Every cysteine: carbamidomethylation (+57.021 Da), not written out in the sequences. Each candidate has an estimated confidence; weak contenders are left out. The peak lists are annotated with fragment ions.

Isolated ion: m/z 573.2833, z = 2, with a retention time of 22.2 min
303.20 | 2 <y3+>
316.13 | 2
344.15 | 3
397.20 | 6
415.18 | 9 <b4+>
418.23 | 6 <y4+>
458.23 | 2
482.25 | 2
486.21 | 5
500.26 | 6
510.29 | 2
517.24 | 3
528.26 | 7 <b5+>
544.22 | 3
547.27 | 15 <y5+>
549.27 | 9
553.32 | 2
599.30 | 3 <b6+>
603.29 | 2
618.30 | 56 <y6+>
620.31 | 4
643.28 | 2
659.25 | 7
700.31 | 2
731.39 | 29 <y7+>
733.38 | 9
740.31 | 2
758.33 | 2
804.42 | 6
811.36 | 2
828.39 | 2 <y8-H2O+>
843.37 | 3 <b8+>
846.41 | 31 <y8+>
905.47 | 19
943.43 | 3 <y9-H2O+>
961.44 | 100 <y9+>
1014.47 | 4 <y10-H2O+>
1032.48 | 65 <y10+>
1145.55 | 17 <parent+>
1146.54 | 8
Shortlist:
- LADDLAEDVGK 99%
Mods: none
Calculated mass: 1144.5612 Da
Precursor error: -8.0 ppm
Explained intensity: 76%
Cleavages seen: 8 of 10
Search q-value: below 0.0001
Source protein: Importin N-terminal domain-containing protein (PDIGIT_LOCUS5063, A0A9W4XKM9)
Position in protein: 412-422
Taxon: Periconia digitata
Measured neutral mass: 1144.552 Da

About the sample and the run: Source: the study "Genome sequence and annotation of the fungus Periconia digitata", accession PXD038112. Organism of origin: Periconia digitata. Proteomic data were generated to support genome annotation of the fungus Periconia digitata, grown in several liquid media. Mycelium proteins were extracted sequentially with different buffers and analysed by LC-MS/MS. Sample conditions: strain: Y3 (CNCM I-4278); material: mycelium. For digestion, trypsin was used. The data come from timsTOF Pro.